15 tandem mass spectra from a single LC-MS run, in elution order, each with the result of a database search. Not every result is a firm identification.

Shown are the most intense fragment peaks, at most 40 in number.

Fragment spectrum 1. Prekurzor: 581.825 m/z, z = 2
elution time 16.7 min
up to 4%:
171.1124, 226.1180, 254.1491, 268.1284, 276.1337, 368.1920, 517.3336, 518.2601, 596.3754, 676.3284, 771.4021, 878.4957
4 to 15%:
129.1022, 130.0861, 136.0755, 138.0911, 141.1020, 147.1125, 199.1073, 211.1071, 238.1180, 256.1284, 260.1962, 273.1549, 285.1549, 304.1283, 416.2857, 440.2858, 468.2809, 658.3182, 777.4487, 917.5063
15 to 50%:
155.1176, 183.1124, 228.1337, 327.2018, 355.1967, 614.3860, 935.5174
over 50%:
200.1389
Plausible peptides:
1. NLGTYPTGVIK, near certain, 99%
Elemental formula: C53H87N13O16
Order taken from the database: N1-L2, G8-V9
Peak identities: y1-H2O 129.1022 | y1-NH3 130.0861 | immonium Y 136.0755 | y1 147.1125 | int. LG 171.1124 | int. PT 199.1073 | a2 200.1389 | b2-NH3 211.1071 | b2 228.1337 | int. PTG-H2O 238.1180 | int. PTG 256.1284 | y2 260.1962 | b3-NH3 268.1284 | b3 285.1549 | int. PTGV 355.1967 | b4-H2O 368.1920 | y4 416.2857 | int. PTGVI 468.2809 | y5 517.3336 | y6-H2O 596.3754 | y6 614.3860 | y7 777.4487 | y8 878.4957 | y9-H2O 917.5063 | y9 935.5174

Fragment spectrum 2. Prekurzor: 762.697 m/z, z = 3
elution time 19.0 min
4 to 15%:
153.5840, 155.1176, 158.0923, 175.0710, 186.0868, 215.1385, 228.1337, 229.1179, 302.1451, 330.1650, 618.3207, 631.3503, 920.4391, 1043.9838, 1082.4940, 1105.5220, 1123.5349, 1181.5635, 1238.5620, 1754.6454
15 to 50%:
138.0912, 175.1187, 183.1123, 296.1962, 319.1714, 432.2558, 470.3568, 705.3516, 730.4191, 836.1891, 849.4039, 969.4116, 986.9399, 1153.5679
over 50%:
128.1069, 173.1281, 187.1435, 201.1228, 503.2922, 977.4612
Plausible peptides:
1. VTIDSDNTTIVQGAGSSDAISGR + a sodium ion in place of a proton (+21.982 Da) (site open), very likely, 90%
Peak identities: y1-NH3 158.0923 | a2 173.1281 | int. SS 175.0710 | y1 175.1187 | b2-H2O 183.1123 | int. QG 186.0868 | int. TI-CO 187.1435 | b2 201.1228 | int. TI 215.1385 | int. VQ 228.1337 | b3-H2O 296.1962 | y3-NH3 302.1451 | y3 319.1714 | y4 432.2558 | y5 503.2922 | y6 618.3207 | y7 705.3516 | y9 849.4039 | y10 920.4391 | b9 969.4116 | y11 977.4612 | y20++ 986.9399 | b10 1082.4940 | y12 1105.5220 | a11 1153.5679 | b11 1181.5635

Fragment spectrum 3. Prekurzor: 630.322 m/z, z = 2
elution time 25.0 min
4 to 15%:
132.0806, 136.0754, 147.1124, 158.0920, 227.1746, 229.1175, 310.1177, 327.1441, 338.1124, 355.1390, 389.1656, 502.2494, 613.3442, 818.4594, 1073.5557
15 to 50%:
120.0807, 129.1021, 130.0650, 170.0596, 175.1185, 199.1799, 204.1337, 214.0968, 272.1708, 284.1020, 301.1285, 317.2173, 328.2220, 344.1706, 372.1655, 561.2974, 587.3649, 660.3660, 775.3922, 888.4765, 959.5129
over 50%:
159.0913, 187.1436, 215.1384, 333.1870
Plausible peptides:
1. WNAIDVIDTGR, near certain, 99%
Elemental formula: C55H86N16O18
Order taken from the database: I7-D8, T9-G10
Peak identities: y1-NH3 158.0920 | immonium W 159.0913 | y1 175.1185 | int. ID 229.1175 | b2-NH3 284.1020 | b2 301.1285 | y3 333.1870 | a3 344.1706 | b3-NH3 355.1390 | b3 372.1655 | y5 561.2974 | y6 660.3660 | y7 775.3922 | y8 888.4765 | y9 959.5129 | y10 1073.5557

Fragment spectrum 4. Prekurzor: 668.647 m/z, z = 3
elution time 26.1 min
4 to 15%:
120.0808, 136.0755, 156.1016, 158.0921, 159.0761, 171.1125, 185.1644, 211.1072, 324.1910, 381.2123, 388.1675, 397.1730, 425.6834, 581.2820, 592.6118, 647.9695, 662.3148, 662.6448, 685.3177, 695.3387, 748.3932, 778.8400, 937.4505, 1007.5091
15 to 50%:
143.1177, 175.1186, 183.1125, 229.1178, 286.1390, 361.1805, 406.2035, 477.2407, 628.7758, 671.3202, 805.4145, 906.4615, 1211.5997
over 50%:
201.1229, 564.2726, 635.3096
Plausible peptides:
1. EVIGLQDGFTTGLASAGSSR plus a calcium ion in place of two protons (+37.947 Da), site not determined, very likely, 90%
Peak identities: immonium F 120.0808 | int. IG-CO 143.1177 | y1-NH3 158.0921 | int. TG 159.0761 | int. IG 171.1125 | y1 175.1186 | a2 201.1229 | b2-H2O 211.1072 | b2 229.1178 | b3-H2O 324.1910 | b4-H2O 381.2123 | y4 406.2035 | y5 477.2407 | y6 564.2726 | y18+++ 592.6118 | y7 635.3096 | p-H2O+++ 662.6448 | y8 748.3932 | y9 805.4145 | y10 906.4615 | y11 1007.5091 | y13 1211.5997

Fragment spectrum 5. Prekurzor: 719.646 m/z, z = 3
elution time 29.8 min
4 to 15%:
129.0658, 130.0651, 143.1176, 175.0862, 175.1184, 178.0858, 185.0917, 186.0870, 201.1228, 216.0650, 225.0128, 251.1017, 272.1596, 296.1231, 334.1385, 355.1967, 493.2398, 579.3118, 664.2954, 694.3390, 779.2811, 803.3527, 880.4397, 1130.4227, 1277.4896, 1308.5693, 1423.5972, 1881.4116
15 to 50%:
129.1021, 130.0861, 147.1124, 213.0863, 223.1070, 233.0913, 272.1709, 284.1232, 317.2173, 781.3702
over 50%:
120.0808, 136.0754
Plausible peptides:
1. YSTPDAVDSGDFVSDFDGIK with a sodium ion in place of a proton (+21.982 Da) (unlocalised), toss-up, 40%
Peak identities: immonium F 120.0808 | y1-H2O 129.1021 | y1-NH3 130.0861 | immonium Y 136.0754 | y1 147.1124 | int. PD-CO 185.0917 | int. PD 213.0863 | a2 223.1070 | b2-H2O 233.0913 | b2 251.1017 | int. PDA 284.1232 | y3 317.2173 | b3-H2O 334.1385 | y5 579.3118 | y6 694.3390 | y7 781.3702 | y8 880.4397 | b11 1130.4227 | b12 1277.4896 | y13 1423.5972

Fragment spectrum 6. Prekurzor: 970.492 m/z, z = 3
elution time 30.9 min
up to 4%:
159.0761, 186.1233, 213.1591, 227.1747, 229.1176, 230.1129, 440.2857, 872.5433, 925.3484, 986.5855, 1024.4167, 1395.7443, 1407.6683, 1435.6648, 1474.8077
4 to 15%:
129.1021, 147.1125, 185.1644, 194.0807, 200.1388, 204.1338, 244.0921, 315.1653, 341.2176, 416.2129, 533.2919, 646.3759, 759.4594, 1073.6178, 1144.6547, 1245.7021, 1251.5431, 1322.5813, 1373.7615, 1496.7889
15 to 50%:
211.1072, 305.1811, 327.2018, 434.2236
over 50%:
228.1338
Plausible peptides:
1. VQVIDQDSATGDALTGATASNIILVETGK and a sodium ion in place of a proton (+21.982 Da), position not fixed by the fragments, very likely, 90%
Peak identities: y1-H2O 129.1021 | y1 147.1125 | int. SA 159.0761 | int. VI-CO 185.1644 | y2-H2O 186.1233 | a2 200.1388 | y2 204.1338 | b2-NH3 211.1072 | int. VI 213.1591 | int. II 227.1747 | b2 228.1338 | int. ID 229.1176 | int. ATG 230.1129 | int. DQ 244.0921 | y3 305.1811 | int. SNI 315.1653 | b3 327.2018 | int. QVI 341.2176 | y4-H2O 416.2129 | y4 434.2236 | b4 440.2857 | y5 533.2919 | y6 646.3759 | y7 759.4594 | y8 872.5433 | y9 986.5855 | y10 1073.6178 | y11 1144.6547 | y12 1245.7021 | b12 1251.5431 | b13 1322.5813 | y14 1373.7615 | a14 1407.6683 | b14 1435.6648 | y15 1474.8077

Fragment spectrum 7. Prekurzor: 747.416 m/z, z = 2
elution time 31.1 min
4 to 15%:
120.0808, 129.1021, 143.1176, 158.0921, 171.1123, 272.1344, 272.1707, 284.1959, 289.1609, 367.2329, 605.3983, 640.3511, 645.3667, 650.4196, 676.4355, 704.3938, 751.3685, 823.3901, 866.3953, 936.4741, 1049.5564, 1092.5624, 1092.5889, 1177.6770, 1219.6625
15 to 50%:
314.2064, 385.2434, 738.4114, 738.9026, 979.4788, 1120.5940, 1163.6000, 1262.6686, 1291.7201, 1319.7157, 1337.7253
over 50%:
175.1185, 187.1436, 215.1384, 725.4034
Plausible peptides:
1. TLVAILDTVGSINR + a sodium ion in place of a proton (+21.982 Da) (site open), very likely, 90%
Peak identities: int. VA-CO 143.1176 | y1-NH3 158.0921 | int. VA 171.1123 | y1 175.1185 | a2 187.1436 | b2 215.1384 | y2-NH3 272.1344 | int. LVA 284.1959 | y2 289.1609 | b3 314.2064 | b4-H2O 367.2329 | b4 385.2434 | y12++ 640.3511 | y6 645.3667 | p-H2O++ 738.4114 | p-NH3++ 738.9026 | y8-NH3 866.3953 | y9-NH3 979.4788 | y10-NH3 1092.5624 | b11 1092.5889 | y11-NH3 1163.6000 | y12-NH3 1262.6686 | a13 1291.7201 | b13 1319.7157

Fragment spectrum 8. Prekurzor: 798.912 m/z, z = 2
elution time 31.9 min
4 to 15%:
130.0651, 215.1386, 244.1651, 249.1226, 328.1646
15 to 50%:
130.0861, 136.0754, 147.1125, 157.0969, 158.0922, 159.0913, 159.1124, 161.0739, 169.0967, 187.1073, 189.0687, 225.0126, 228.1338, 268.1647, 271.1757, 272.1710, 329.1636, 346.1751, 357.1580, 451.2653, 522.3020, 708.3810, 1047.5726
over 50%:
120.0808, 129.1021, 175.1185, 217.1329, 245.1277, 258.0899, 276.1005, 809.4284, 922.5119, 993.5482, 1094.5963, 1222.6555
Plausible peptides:
1. GMSVQTALTWAYLR, near certain, 99%
Elemental formula: C72H113N19O20S
Order taken from the database: G1-M2, Y12-L13
Peak identities: immonium Y 136.0754 | y1-NH3 158.0922 | immonium W 159.0913 | int. SV-CO 159.1124 | a2 161.0739 | int. SV-H2O 169.0967 | y1 175.1185 | int. SV 187.1073 | b2 189.0687 | int. LT 215.1386 | int. VQ 228.1338 | b3-H2O 258.0899 | y2-NH3 271.1757 | b3 276.1005 | b4-H2O 357.1580 | y3 451.2653 | y4 522.3020 | y5 708.3810 | y6 809.4284 | y7 922.5119 | y8 993.5482 | y9 1094.5963 | y10 1222.6555

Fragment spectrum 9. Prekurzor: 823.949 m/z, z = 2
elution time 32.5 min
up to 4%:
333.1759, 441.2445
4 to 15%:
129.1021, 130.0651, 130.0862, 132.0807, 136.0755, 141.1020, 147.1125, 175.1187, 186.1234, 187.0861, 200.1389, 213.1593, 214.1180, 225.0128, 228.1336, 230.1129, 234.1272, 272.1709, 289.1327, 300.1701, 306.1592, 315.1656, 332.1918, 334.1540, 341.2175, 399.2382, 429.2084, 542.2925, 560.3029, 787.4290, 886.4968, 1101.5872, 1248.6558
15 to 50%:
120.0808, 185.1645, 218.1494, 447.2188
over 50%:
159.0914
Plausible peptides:
1. VLWFTNVNLIN(deam)NAK, likely, 75%
2. VLWFTNVNLINN(deam)AK, long shot, 25%
Peak identities for the leading candidate: immonium F 120.0808 | y1-H2O 129.1021 | y1-NH3 130.0862 | y1 147.1125 | immonium W 159.0914 | a2 185.1645 | int. NV-CO 186.1234 | y2-H2O 200.1389 | b2 213.1593 | int. NV 214.1180 | y2 218.1494 | int. NL 228.1336 | int. LW 300.1701 | int. WF-CO 306.1592 | y3-NH3 315.1656 | y3 332.1918 | int. WF 334.1540 | int. NLI 341.2175 | b3 399.2382 | y4-H2O 429.2084 | int. NVNL 441.2445 | y4 447.2188 | y10-H2O++ 542.2925 | y5 560.3029 | y7 787.4290 | y8 886.4968 | y10 1101.5872 | y11 1248.6558

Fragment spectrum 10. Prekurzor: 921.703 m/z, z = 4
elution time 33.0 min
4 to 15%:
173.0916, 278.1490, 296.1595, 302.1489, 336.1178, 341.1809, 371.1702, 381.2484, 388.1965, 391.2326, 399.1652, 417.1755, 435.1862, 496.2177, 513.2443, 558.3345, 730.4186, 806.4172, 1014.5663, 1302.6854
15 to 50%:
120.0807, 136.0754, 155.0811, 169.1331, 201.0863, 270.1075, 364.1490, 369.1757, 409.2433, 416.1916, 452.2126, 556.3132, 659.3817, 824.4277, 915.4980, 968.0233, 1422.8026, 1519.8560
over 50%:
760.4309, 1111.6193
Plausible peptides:
1. AEYAN(deam)GYYSFPGDVTLPGFNPPTIPVGGAATGTRPK, likely, 70%
Peak identities: immonium F 120.0807 | immonium Y 136.0754 | int. PG 155.0811 | a2 173.0916 | b2 201.0863 | int. PGD 270.1075 | int. PPT-H2O 278.1490 | int. PPT 296.1595 | int. FPG 302.1489 | int. N(deam)GY 336.1178 | b3 364.1490 | int. PGDV 369.1757 | int. PPTI 409.2433 | int. PGFN 416.1916 | b4-H2O 417.1755 | b4 435.1862 | int. PGFNP 513.2443 | y12++ 556.3132 | y5 558.3345 | y6 659.3817 | y7 730.4186 | y16++ 760.4309 | y10 915.4980 | y20++ 968.0233 | y11 1014.5663 | y12 1111.6193 | y15 1422.8026 | y16 1519.8560

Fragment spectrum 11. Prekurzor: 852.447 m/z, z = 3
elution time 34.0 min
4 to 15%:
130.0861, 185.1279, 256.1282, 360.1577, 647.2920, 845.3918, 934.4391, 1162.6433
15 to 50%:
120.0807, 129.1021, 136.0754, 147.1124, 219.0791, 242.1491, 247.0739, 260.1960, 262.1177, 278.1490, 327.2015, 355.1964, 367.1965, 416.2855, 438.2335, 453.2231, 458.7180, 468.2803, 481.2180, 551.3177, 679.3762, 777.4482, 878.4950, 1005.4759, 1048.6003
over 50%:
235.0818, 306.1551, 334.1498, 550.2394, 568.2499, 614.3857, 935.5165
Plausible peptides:
1. HN(-nh3)VFSPPTAALQFNLGTYPTGVIK, likely, 75%
Peak identities: immonium F 120.0807 | y1-H2O 129.1021 | y1-NH3 130.0861 | immonium Y 136.0754 | y1 147.1124 | int. AL 185.1279 | b2 235.0818 | int. LQ 242.1491 | int. PTG 256.1282 | y2 260.1960 | int. FN 262.1177 | a3 306.1551 | b3 334.1498 | int. PTGV 355.1964 | int. PPTA 367.1965 | y4 416.2855 | int. PPTAA 438.2335 | a4 453.2231 | b9-H2O++ 458.7180 | int. PTGVI 468.2803 | b4 481.2180 | b5-H2O 550.2394 | int. PPTAAL 551.3177 | b5 568.2499 | y6 614.3857 | b6-H2O 647.2920 | y7 777.4482 | b8-H2O 845.3918 | y8 878.4950 | b9 934.4391 | y9 935.5165 | b10 1005.4759 | y10 1048.6003 | y11 1162.6433

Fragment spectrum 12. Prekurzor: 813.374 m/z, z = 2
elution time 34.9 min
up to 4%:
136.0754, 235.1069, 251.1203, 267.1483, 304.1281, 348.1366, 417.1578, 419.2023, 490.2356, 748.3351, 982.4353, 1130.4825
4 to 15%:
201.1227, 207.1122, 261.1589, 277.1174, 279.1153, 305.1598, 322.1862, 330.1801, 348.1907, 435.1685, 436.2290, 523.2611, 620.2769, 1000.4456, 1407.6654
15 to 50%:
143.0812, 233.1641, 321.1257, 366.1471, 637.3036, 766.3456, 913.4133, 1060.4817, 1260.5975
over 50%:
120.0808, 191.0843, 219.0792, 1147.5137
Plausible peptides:
1. SMFISFFENSNRF, near certain, 99%
Elemental formula: C75H104N18O21S
Order taken from the database: S1-M2, R12-F13
Peak identities: immonium F 120.0808 | a2 191.0843 | int. IS 201.1227 | int. SF-CO 207.1122 | b2 219.0792 | int. FI-CO 233.1641 | int. SF 235.1069 | int. MF-CO 251.1203 | int. FI 261.1589 | int. FE 277.1174 | int. MF 279.1153 | y2-NH3 305.1598 | y2 322.1862 | int. FIS-H2O 330.1801 | b3-H2O 348.1366 | int. FIS 348.1907 | b3 366.1471 | y3-NH3 419.2023 | y3 436.2290 | y4 523.2611 | y5-NH3 620.2769 | y5 637.3036 | y6-H2O 748.3351 | y6 766.3456 | y7 913.4133 | y8 1060.4817 | y9-NH3 1130.4825 | y9 1147.5137 | y10 1260.5975 | y11 1407.6654

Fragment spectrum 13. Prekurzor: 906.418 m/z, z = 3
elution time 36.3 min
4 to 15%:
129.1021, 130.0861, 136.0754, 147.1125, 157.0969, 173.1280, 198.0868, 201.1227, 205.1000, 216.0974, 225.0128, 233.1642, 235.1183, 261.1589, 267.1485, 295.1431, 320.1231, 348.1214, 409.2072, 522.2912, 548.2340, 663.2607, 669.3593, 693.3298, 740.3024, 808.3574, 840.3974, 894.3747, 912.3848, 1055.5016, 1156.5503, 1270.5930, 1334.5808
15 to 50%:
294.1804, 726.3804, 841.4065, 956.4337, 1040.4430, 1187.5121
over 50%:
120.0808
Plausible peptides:
1. TMDPHSATAQFFINTVDN(deam)GFLDFK, near certain, 99%
Elemental formula: C123H177N29O39S
Order taken from the database: T1-D3, P4-A7, T8-A9
Peak identities: immonium F 120.0808 | y1-H2O 129.1021 | y1-NH3 130.0861 | y1 147.1125 | int. TV-CO 173.1280 | int. NT-H2O 198.0868 | int. TV 201.1227 | a2 205.1000 | int. NT 216.0974 | int. FI-CO 233.1642 | int. PH 235.1183 | int. FI 261.1589 | int. FF-CO 267.1485 | y2 294.1804 | int. FF 295.1431 | a3 320.1231 | b3 348.1214 | y3 409.2072 | y4 522.2912 | y5 669.3593 | y6 726.3804 | b7 740.3024 | y7 841.4065 | b9-H2O 894.3747 | b9 912.3848 | y8 956.4337 | b10 1040.4430 | y9 1055.5016 | y10 1156.5503 | b11 1187.5121 | y11 1270.5930 | b12 1334.5808

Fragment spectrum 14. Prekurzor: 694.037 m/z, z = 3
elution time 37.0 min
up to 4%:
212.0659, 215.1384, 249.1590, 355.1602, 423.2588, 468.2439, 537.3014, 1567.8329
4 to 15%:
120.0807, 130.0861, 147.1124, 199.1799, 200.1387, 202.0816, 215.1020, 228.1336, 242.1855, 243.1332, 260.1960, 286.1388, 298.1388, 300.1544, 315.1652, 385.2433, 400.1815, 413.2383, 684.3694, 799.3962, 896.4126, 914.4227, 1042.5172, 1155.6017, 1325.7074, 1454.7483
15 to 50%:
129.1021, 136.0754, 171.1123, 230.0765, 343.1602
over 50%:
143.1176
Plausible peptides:
1. AVN(deam)NILEGILKDDFNYIK, very likely, 90%
2. AVNN(deam)ILEGILKDDFNYIK, long shot, 5%
Elemental formula: C95H150N22O30
Order taken from the database: A1-V2, G8-I9
Peak identities for the leading candidate: immonium F 120.0807 | y1-H2O 129.1021 | y1-NH3 130.0861 | immonium Y 136.0754 | a2 143.1176 | y1 147.1124 | b2 171.1123 | int. NI-CO 200.1387 | int. N(deam)N-CO 202.0816 | int. VN(deam) 215.1020 | int. LE-CO 215.1384 | int. NI 228.1336 | int. N(deam)N 230.0765 | y2-H2O 242.1855 | int. LE 243.1332 | y2 260.1960 | b3 286.1388 | int. LEG 300.1544 | int. N(deam)NI 343.1602 | b4 400.1815 | int. ILEG 413.2383 | y3 423.2588 | y4 537.3014 | y5 684.3694 | y6 799.3962 | y7-H2O 896.4126 | y7 914.4227 | y8 1042.5172 | y9 1155.6017 | y11 1325.7074 | y12 1454.7483 | y13 1567.8329

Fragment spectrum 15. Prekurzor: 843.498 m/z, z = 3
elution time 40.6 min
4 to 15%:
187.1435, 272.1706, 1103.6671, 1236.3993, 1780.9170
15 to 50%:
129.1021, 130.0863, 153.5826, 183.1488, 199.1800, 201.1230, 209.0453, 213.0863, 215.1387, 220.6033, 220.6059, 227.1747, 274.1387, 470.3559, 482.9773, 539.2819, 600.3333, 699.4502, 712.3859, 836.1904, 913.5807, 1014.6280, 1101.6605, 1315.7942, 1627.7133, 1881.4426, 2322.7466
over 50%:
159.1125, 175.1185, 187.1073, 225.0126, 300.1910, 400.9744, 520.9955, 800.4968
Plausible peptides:
1. SVLLSPITGTIETISTITGQILLR as its M+2 isotope, very likely, 90%
Elemental formula: C113H200N28O36
Order taken from the database: S1-V2, L4-E12, T13-I14, G19-L23
Peak identities: a2 159.1125 | y1 175.1185 | b2 187.1073 | int. IT-CO 187.1435 | int. LL-CO 199.1800 | int. LS 201.1230 | int. IT 215.1387 | int. LL 227.1747 | b3 300.1910 | y6 699.4502 | y7 800.4968 | y8 913.5807 | y9 1014.6280 | y10 1101.6605 | y12 1315.7942

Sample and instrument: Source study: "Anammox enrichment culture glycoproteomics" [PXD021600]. The study covers Candidatus Kuenenia stuttgartensis and Candidatus Brocadia sapporoensis. Recorded for this sample: material: enrichment culture biomass. Proteins were subjected to digestion with trypsin. Measured on Q Exactive (HCD).